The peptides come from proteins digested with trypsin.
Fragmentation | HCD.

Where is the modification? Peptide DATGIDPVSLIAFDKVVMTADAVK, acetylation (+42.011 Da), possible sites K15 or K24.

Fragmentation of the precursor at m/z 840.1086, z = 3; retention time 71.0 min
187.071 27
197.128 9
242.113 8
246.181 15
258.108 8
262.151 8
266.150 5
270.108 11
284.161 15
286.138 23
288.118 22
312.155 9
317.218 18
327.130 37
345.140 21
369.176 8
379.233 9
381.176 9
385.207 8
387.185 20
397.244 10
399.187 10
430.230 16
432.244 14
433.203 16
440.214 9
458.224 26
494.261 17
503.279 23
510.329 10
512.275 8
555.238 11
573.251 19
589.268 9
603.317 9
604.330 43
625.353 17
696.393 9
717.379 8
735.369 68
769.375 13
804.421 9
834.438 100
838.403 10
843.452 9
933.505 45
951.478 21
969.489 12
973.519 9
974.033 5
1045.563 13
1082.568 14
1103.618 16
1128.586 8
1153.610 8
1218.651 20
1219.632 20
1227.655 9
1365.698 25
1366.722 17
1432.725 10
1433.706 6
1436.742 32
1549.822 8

Placement on K15 fits y6 at 604.330, y7 at 735.369 and y9 at 933.505; placement on K24 does not. It sits on K15: DATGIDPVSLIAFDK(ac)VVMTADAVK.

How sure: very likely, 90%
Marked peaks:
  187.071 b2
  197.128 int(PV)
  246.181 y2
  258.108 int(ADA)
  266.150 int(PVS-18)
  270.108 b3-18
  284.161 int(PVS)
  286.138 int(DK(ac))
  288.118 b3
  312.155 int(DPV)
  317.218 y3
  327.130 b4-18
  345.140 b4
  385.207 int(DK(ac)V)
  387.185 int(TGID)
  397.244 int(PVSL)
  399.187 int(DPVS)
  430.230 a5
  432.244 y4
  440.214 b5-18
  458.224 b5
  503.279 y5
  510.329 int(PVSLI)
  555.238 b6-18
  573.251 b6
  604.330 y6
  735.369 y7
  769.375 b8
  834.438 y8
  838.403 b9-18
  933.505 y9
  951.478 b10-18
  969.489 b10
  1082.568 b11
  1103.618 y10
  1153.610 b12
  1218.651 y11
  1365.698 y12
  1436.742 y13
  1549.822 y14